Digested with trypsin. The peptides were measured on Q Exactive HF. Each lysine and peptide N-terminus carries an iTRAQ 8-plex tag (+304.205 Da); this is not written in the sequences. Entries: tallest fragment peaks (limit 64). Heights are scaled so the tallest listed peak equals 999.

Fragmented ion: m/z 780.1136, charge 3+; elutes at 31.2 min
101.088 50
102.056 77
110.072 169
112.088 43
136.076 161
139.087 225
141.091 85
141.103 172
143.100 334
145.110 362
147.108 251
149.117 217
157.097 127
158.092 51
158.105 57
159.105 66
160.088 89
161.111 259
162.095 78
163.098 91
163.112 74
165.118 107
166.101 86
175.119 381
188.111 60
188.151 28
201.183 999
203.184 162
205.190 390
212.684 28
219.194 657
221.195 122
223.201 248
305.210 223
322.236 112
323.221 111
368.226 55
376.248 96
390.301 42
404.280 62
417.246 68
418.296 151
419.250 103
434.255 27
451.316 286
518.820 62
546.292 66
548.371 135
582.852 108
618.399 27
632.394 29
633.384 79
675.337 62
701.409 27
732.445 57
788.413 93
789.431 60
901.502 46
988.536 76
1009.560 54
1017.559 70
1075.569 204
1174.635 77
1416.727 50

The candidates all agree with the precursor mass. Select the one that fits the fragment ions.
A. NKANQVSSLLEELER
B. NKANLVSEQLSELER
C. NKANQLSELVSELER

Which one? A, NKANQVSSLLEELER. The number of matched b and y ions is 14 for A, 6 for B and 8 for C.

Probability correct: 0.99
Assignments: 175.119 (y_1); 1075.569 (y_9); 582.852 (b_5 2+); 419.250 (b_1); 788.413 (y_6); 102.056 (immonium E); 1174.635 (y_10); 988.536 (y_8); 417.246 (y_3); 546.292 (y_4); 675.337 (y_5); 518.820 (b_4 2+); 1009.560 (b_13-NH3 2+); 158.092 (y_1-NH3); 1416.727 (y_12); 901.502 (y_7); 112.088 (immonium R-NH3); 632.394 (b_6 2+)